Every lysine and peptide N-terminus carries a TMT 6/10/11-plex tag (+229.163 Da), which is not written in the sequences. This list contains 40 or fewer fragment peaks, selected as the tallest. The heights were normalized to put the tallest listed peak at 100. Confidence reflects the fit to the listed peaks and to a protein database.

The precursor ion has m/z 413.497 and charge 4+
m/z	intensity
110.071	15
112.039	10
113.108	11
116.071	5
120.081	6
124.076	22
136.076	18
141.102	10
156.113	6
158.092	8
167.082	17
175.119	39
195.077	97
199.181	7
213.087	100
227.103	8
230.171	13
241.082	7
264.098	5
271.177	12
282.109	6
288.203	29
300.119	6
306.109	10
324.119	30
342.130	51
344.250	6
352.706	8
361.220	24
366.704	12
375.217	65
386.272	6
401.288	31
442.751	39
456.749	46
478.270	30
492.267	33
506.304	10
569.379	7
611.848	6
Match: RHPEYAVS[-18.0106]VLLR - 85%
Molecular formula: C73[13C]4H124N21[15N]O18
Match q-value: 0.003
Protein match: Albumin (ALB, P02769)
Location: 360-371
Taxon: Bos taurus
Neutral mass: 1649.959 Da
Order not fixed by the main ion series: H2-E4, S8-V9
Labelled peaks:
110.071	15	immonium H
112.039	10	?
113.108	11	?
116.071	5	?
120.081	6	?
124.076	22	?
136.076	18	immonium Y
141.102	10	?
156.113	6	?
158.092	8	y(1)-NH3
167.082	17	?
175.119	39	y(1)
195.077	97	?
199.181	7	?
213.087	100	?
227.103	8	?
230.171	13	cleaved tag
241.082	7	?
264.098	5	?
271.177	12	y(2)-NH3
282.109	6	?
288.203	29	y(2)
300.119	6	?
306.109	10	?
324.119	30	?
342.130	51	?
344.250	6	?
352.706	8	?
361.220	24	?
366.704	12	b(4)-NH3++
375.217	65	b(4)++
386.272	6	b(1)
401.288	31	y(3)
442.751	39	?
456.749	46	b(5)++
478.270	30	?
492.267	33	b(6)++
506.304	10	b(2)-NH3
569.379	7	y(5)
611.848	6	?

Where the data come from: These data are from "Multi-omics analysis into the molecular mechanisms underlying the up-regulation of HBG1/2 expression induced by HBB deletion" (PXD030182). Material from Homo sapiens was analysed. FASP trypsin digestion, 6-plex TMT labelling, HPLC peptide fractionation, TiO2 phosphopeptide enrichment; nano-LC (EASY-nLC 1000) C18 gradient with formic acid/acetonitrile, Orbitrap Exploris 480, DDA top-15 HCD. Conditions of this sample: strain: HUDEP2; material: cells; mixed conditions: wild type and HBB knockout. Digestion enzyme: trypsin. Ions fragmented via HCD.